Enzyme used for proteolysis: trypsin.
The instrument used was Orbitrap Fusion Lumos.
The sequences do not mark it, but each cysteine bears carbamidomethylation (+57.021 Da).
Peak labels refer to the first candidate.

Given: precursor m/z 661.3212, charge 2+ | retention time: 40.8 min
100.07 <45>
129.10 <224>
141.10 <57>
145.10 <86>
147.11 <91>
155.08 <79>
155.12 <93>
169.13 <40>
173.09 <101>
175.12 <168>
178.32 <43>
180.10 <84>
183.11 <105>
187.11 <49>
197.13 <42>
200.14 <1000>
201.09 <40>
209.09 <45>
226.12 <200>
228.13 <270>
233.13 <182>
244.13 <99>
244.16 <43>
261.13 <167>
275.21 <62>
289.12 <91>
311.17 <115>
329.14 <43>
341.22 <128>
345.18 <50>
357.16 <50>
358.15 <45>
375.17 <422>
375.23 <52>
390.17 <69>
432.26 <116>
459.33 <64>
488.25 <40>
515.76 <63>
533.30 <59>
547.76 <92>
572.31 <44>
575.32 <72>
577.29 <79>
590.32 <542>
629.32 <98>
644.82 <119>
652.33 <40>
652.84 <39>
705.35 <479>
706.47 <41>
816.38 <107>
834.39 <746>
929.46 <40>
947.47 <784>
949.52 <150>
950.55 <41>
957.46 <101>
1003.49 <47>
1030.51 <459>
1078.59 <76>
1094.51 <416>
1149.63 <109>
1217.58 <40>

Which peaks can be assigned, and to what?
mz,ion
175.12,y1
200.14,a2
228.13,b2
233.13,int IM[Oxidation]-28
261.13,int IM[Oxidation]
311.17,b3-64
357.16,b3-18
358.15,b3-17
375.17,b3
375.23,y3
390.17,int M[Oxidation]LE
432.26,y4
488.25,b4
515.76,y10-64^2+
533.30,y5
547.76,y10^2+
572.31,y6-18
590.32,y6
629.32,p-64^2+
705.35,y7
816.38,y8-18
834.39,y8
929.46,y9-18
947.47,y9
1030.51,y10-64
1094.51,y10

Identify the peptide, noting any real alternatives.
NIM[Oxidation]LEDGTGSIR
Chance of being right: 0.99

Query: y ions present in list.
y1, y3, y4, y5, y6, y7, y8, y9 and y10.

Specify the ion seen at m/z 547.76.
At m/z 547.76 the ion is y10^2+, which denotes the last 10 residues (MLEDGTGSIR), charge 2+.